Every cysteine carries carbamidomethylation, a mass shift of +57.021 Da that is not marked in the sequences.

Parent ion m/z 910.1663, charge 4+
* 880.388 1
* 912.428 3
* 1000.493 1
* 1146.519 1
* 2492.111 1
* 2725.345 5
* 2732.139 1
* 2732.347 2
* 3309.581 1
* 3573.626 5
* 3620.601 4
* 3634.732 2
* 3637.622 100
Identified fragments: 880.388 = b_22+++, 1146.519 = y_9, 2492.111 = b_21, 3637.622 = prec
Likeliest peptide: ADAQQNKFNKDQQSAFYEILNM(ox)PNLNEEQR and a potassium ion in place of a proton (+37.956 Da), position not fixed by the fragments [0.40]

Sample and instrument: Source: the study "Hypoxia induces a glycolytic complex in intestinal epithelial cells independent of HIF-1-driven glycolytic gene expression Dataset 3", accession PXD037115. Sample organism: Homo sapiens. Sample details: strain: Caco-2; material: cells. For digestion, trypsin was used. Analysis was carried out on Q Exactive. Charge deconvolution was applied to those fragments whose charge was readable.